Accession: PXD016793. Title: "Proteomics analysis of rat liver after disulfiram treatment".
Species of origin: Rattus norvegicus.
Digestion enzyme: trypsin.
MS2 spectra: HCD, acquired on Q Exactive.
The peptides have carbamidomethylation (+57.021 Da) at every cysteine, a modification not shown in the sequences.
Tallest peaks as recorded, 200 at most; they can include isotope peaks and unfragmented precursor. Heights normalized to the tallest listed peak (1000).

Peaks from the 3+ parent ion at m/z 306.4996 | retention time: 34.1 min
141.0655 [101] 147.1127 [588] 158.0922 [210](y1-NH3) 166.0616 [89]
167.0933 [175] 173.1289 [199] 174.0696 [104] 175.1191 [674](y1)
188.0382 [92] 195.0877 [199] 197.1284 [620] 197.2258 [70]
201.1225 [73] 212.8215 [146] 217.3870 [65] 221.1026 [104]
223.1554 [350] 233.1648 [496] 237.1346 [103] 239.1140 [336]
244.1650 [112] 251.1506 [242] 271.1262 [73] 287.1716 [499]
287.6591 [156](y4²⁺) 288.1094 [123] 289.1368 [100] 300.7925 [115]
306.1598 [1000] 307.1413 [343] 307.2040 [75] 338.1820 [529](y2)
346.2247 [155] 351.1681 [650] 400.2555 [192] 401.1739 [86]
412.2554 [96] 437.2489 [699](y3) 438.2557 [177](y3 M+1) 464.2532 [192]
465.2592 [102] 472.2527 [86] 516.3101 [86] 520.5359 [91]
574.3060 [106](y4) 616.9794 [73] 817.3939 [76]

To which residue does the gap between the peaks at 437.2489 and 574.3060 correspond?
They sit 137.0571 apart, and that matches histidine (H) (residue mass 137.0589).

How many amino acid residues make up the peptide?
7 residues.

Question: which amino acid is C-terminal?
Arginine, written R.

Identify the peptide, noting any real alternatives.
1. ELTHVYR [98%]

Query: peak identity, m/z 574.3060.
That peak, m/z 574.3060, is y4: the last 4 residues (HVYR), charge 1+.